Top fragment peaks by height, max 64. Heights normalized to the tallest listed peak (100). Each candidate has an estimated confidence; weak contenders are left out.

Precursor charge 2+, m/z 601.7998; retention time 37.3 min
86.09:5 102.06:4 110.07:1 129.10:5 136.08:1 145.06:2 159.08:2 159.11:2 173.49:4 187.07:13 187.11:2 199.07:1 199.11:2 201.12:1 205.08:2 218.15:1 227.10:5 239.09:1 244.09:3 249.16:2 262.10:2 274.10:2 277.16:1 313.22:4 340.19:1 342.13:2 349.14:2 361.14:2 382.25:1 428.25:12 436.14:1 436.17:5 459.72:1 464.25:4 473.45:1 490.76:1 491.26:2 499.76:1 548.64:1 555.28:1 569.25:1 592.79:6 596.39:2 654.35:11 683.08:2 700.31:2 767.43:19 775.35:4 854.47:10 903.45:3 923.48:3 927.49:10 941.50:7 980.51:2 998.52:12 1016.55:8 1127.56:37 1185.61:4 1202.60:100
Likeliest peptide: KALDPEISSGEG 99%
Theoretical neutral mass: 1201.5826 Da
Precursor error: +2.0 ppm
Backbone bonds with an ion: 8 of 11
From protein: Desmocollin-1 (DSC1, Q08554)
Location: 494-505
Stretches of unproven order: K1-L3, P5-E6
Assigned peaks: [(86.09, "immonium L/I"), (102.06, "immonium E"), (145.06, "int SG"), (187.07, "y2-H2O"), (199.11, "int PE-CO"), (201.12, "int IS"), (205.08, "y2"), (227.10, "int PE"), (244.09, "y3-H2O"), (262.10, "y3"), (274.10, "int SGE"), (313.22, "b3"), (340.19, "int PEI"), (342.13, "int DPE"), (349.14, "y4"), (361.14, "int SSGE"), (428.25, "b4"), (436.17, "y5"), (490.76, "b10-H2O++"), (499.76, "b10++"), (555.28, "b11-H2O++"), (592.79, "precursor-H2O++"), (654.35, "b6"), (767.43, "b7"), (775.35, "y8"), (854.47, "b8"), (923.48, "b9-H2O"), (941.50, "b9"), (980.51, "b10-H2O"), (998.52, "b10"), (1127.56, "b11"), (1202.60, "precursor")]

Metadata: Sample: Homo sapiens. The sample: run type: fraction series; strain: SK-N-MC expressing HLA-A*02:01; material: cells; health: Ewing sarcoma; treatment: untreated; extract: HLA class I peptides (bb7.2 immunoprecipitation); fraction: 2. No protease digestion was performed before the peptides were measured. For these measurements the instrument was Orbitrap Fusion.